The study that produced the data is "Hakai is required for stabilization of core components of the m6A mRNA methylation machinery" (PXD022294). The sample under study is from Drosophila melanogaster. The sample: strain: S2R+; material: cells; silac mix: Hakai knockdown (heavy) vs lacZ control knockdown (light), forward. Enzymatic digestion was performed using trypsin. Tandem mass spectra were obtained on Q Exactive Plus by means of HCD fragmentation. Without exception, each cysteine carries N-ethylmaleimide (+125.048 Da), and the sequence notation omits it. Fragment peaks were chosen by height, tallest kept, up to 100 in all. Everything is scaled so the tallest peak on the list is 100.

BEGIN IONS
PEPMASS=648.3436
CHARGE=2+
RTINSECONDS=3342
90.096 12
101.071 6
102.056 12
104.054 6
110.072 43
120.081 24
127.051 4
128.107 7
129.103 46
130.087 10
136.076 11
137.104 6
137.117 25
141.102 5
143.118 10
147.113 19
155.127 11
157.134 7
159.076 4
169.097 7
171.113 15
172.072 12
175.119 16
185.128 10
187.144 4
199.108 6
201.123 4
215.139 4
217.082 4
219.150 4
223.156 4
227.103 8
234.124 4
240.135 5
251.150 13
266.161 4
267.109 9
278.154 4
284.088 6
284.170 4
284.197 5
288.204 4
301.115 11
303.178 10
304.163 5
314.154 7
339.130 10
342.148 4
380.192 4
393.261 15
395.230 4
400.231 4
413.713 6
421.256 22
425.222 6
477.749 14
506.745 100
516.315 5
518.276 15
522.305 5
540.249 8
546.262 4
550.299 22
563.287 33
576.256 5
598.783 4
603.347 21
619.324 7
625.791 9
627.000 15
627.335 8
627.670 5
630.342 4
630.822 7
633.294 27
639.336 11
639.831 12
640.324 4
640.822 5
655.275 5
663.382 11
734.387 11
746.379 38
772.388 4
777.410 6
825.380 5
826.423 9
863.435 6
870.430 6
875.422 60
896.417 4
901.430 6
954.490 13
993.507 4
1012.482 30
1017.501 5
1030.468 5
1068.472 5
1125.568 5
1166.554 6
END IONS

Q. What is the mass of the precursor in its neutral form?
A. It is 1294.673 Da, since (m/z − 1.00728) × 2 gives that value.

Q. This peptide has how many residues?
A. A total of 12 residues.

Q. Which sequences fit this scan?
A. {"GLLHELSNEGAR": 0.99}

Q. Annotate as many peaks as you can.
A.
506.745,y(9)(2+)
875.422,y(8)
110.072,immonium H
746.379,y(7)
563.287,y(10)(2+)
1012.482,y(9)
633.294,y(6)
550.299,b(5)
421.256,b(4)
175.119,y(1)
393.261,a(4)
171.113,b(2)
251.150,int LH
639.831,precursor-17(2+)
102.056,immonium E
663.382,b(6)
301.115,int NEG
639.336,precursor-18(2+)
303.178,y(3)
143.118,a(2)
267.109,int HE
522.305,a(5)
1125.568,y(10)
284.197,b(3)
380.192,int LHE
201.123,int LS
223.156,int LH-28
546.262,y(5)
993.507,b(9)

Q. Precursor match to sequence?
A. We calculate m/z 648.3388, so the error is +7.5 ppm.

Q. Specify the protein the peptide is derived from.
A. AT10158p (mri, Q0E8K5), residues 198 to 209.

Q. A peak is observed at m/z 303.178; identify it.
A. At m/z 303.178: y(3), corresponding to the last 3 residues (GAR), charge 1+.